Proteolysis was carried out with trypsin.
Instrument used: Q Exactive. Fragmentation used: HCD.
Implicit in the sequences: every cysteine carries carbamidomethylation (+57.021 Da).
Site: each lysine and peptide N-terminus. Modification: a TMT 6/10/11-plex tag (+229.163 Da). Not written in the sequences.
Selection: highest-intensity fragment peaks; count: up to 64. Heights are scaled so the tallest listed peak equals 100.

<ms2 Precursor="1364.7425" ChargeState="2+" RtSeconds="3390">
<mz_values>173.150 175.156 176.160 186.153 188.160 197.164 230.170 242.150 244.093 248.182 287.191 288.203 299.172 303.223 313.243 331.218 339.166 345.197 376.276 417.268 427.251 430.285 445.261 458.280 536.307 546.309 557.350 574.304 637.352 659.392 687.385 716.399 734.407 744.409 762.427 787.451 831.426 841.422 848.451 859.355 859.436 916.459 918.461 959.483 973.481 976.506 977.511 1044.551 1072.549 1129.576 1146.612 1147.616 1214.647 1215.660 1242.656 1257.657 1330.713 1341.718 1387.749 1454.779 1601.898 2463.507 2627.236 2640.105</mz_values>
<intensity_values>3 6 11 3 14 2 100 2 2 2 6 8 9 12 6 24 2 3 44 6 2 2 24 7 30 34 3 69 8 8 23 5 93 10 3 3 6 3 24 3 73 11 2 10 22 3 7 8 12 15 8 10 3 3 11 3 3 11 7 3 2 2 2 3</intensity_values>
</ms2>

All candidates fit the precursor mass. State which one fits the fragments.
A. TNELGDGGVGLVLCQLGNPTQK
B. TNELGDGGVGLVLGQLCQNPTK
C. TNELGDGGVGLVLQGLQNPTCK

C, i.e. TNELGDGGVGLVLQGLQNPTCK.

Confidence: confident
Peaks accounted for:
ion	m/z
whole tag	230.170
int(LQ)	242.150
int(NE)	244.093
int(LQG)	299.172
a1	303.223
b1	331.218
y1	376.276
a2	417.268
b2-H2O	427.251
b2	445.261
y2	536.307
a3	546.309
b3	574.304
y3	637.352
a4	659.392
b4	687.385
y4-H2O	716.399
y4	734.407
b5	744.409
y5-NH3	831.426
b6-H2O	841.422
y5	848.451
b6	859.436
b7	916.459
y6-NH3	959.483
b8	973.481
y6	976.506
a9	1044.551
b9	1072.549
b10	1129.576
y8	1146.612
y8 isotope	1147.616
b11	1242.656
y9-NH3	1257.657
b12	1341.718
y10	1387.749